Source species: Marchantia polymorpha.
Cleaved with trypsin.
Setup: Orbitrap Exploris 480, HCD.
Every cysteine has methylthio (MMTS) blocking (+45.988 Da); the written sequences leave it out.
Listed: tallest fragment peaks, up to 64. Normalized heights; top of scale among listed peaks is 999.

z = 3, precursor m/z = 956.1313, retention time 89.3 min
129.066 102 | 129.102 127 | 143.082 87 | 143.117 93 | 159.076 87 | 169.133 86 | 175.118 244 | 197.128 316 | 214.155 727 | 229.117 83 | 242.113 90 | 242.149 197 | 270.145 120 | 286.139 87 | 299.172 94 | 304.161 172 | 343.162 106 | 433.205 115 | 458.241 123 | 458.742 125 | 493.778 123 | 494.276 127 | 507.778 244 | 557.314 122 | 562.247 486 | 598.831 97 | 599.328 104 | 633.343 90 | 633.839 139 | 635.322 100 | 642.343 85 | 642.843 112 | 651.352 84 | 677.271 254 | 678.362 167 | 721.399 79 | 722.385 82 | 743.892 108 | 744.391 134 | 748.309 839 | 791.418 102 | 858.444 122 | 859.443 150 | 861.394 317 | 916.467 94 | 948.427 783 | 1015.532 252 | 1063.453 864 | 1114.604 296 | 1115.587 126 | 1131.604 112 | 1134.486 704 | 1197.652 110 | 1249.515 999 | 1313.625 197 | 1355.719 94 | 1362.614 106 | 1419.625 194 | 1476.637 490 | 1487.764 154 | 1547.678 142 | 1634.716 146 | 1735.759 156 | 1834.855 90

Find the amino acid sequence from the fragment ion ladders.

From precursor m/z 956.1313 and charge 3+, the neutral mass comes to 2865.372 Da.

Series: y; read from: C-terminus; start: water plus a proton (19.018):
y1 175.118: +156.100 = R
y2 304.161: +129.043 = E
y3 433.205: +129.044 = E
y4 562.247: +129.042 = E
y5 677.271: +115.024 = D
y6 748.309: +71.038 = A
y7 861.394: +113.085 = L/I
y8 948.427: +87.033 = S
y9 1063.453: +115.026 = D
y10 1134.486: +71.033 = A
y11 1249.515: +115.029 = D
y12 1362.614: +113.099 = L/I
y13 1419.625: +57.011 = G
y14 1476.637: +57.012 = G
y15 1547.678: +71.041 = A
y16 1634.716: +87.038 = S
y17 1735.759: +101.043 = T
The gap from the last y ion to the whole peptide (MH+) is 1130.62, which corresponds to a stretch of undetermined residues

The b series goes from the N-terminus, and its starting value is a proton (1.007):
b2 242.149: +241.142 = a gap (could be L/I + Q, in either order)
b3 299.172: +57.023 = G

Joining the ladders at b 299.172 and y 1735.759: 832.46 = a stretch of undetermined residues

The steps fix {241.142}G{832.46}TSAGGLDADSLADEEER, where a mass stands for residues that they leave open. L is written for L/I.

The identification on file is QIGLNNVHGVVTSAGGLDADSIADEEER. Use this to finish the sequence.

The gap of 241.142 is QI, calculated 241.143.
The gap of 832.46 is LNNVHGVV, calculated 832.456.
The peptide's calculated mass is 2865.374 Da.

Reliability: 99%
Identified fragments: 129.066 is int. AG | 159.076 is int. SA | 175.118 is y1 | 214.155 is a2 | 229.117 is int. LD | 242.149 is b2 | 286.139 is int. GLD | 299.172 is b3 | 304.161 is y2 | 343.162 is int. GGLD | 433.205 is y3 | 458.241 is b9-H2O++ | 458.742 is b9-H2O++ iso1 | 507.778 is b10-H2O++ | 557.314 is b11-H2O++ | 562.247 is y4 | 651.352 is b13-H2O++ | 677.271 is y5 | 721.399 is b7-H2O | 722.385 is b7-NH3 | 743.892 is b16-H2O++ | 744.391 is b16-NH3++ | 748.309 is y6 | 859.443 is b8-NH3 | 861.394 is y7 | 916.467 is b9-NH3 | 948.427 is y8 | 1015.532 is b10-NH3 | 1063.453 is y9 | 1114.604 is b11-NH3 | 1134.486 is y10 | 1249.515 is y11 | 1362.614 is y12 | 1419.625 is y13 | 1476.637 is y14 | 1487.764 is b16-NH3 | 1547.678 is y15 | 1634.716 is y16 | 1735.759 is y17